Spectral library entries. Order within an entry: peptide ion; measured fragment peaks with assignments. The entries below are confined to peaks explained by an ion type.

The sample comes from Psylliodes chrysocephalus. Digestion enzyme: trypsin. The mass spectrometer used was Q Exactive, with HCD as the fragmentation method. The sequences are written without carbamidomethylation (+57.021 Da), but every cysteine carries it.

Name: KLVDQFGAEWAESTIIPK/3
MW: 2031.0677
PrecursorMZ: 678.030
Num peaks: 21
147.113 23 y1
159.092 100 imm. W
187.144 9 int. TI-CO
201.087 11 int. AE
215.139 7 int. TI
226.155 13 y2-H2O
244.165 90 y2
357.250 16 y3
431.213 9 int. ESTI
514.275 7 y9-NH3^2+
571.382 6 y5
584.346 11 b5
587.798 7 b10^2+
623.309 8 b11^2+
642.339 23 y12-H2O^2+
658.416 25 y6
787.459 34 y7
858.498 31 y8
859.475 29 b8
988.510 56 b9
1044.575 10 y9
Certainty: 0.99

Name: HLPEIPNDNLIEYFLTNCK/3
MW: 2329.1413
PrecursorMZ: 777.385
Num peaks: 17
223.155 34 a2
251.150 71 b2
307.142 24 y2
327.129 25 int. PND
421.186 40 y3
441.173 45 int. PNDN
522.233 65 y4
572.316 51 b5-H2O
590.331 100 b5
635.319 50 y5
782.385 53 y6
945.449 54 y7
1013.461 43 b9-NH3
1030.495 64 b9
1074.495 80 y8
1143.578 64 b10
1187.578 36 y9
Certainty: 0.99

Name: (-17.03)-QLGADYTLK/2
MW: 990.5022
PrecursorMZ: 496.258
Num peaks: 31
84.045 7 a1
84.081 16 imm. K-NH3
86.097 100 imm. L/I
101.071 26 imm. Q
129.066 27 int. GA
129.102 23 y1-H2O
130.086 16 y1-NH3
136.075 7 imm. Y
143.118 10 int. LG-CO
147.113 43 y1
171.113 5 int. LG
187.071 4 int. AD
187.144 5 int. TL-CO
197.128 76 a2
215.138 6 int. TL
225.123 43 b2
244.092 18 int. GAD
254.150 15 a3
260.197 22 y2
282.145 15 b3
325.186 11 a4
353.180 8 b4
355.688 6 y6^2+
361.243 18 y3
362.133 7 int. DYT-H2O
380.146 8 int. DYT
468.208 8 b5
524.307 24 y4
639.334 57 y5
710.376 9 y6
767.393 28 y7
Certainty: 0.99

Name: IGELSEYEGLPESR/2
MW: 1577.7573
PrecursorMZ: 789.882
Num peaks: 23
136.076 36 imm. Y
171.113 32 b2
175.119 17 y1
187.071 14 int. GE
201.123 11 int. LS
215.139 37 int. EL-CO
243.133 9 int. EL
262.150 25 y2
272.160 8 a3
300.155 100 b3
387.186 9 int. GELS
413.236 10 b4
471.217 9 y4-NH3
488.245 80 y4
601.329 8 y5
658.352 58 y6
780.872 10 parent-H2O^2+
781.370 12 parent-NH3^2+
787.393 41 y7
950.456 57 y8
1079.504 34 y9
1166.533 84 y10
1465.671 11 y13
Certainty: 0.99